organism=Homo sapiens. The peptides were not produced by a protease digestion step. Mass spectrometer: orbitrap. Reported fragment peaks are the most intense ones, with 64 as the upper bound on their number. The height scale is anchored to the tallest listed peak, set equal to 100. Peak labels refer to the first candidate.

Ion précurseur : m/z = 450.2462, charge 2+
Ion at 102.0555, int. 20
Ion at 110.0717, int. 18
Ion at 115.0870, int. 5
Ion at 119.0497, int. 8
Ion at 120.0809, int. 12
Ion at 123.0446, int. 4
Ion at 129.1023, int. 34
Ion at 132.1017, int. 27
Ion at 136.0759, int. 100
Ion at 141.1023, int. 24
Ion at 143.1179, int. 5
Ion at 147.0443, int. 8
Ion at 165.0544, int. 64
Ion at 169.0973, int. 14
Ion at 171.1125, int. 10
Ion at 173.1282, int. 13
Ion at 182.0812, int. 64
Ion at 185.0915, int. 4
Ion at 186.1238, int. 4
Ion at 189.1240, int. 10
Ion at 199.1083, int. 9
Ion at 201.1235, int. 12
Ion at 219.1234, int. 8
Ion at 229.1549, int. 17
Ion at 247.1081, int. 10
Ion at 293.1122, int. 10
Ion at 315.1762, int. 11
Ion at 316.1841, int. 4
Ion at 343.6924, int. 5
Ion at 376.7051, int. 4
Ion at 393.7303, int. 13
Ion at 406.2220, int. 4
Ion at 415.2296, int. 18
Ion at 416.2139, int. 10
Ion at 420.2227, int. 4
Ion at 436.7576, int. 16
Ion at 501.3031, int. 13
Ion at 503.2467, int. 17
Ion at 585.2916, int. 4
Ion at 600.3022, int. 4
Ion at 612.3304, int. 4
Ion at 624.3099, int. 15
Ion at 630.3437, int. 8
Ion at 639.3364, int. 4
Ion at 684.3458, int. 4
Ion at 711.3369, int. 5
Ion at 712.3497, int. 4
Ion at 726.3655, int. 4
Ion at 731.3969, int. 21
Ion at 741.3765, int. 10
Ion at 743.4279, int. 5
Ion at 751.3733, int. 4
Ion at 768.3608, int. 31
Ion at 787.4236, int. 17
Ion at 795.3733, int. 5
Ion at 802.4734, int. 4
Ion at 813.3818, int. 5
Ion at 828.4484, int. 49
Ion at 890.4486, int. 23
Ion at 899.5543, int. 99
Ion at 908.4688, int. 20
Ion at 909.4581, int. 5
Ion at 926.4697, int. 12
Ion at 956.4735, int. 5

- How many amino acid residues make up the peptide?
  It has 9 residues.

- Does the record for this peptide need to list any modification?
  No modifications to list.

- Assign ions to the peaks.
  132.10 -> y1 +L, 229.15 -> y2 +P, 316.18 -> y3 +S, 501.30 -> y5 +GK, 630.34 -> y6 +E, 731.40 -> y7 +T, 828.45 -> y8 +P, 169.10 -> b2 +AP, 612.33 -> y6-H2O, 751.37 -> b8-NH3, 141.10 -> a2, 102.06 -> imm E

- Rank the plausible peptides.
  APTEGKSPL
Chance of being right: 99%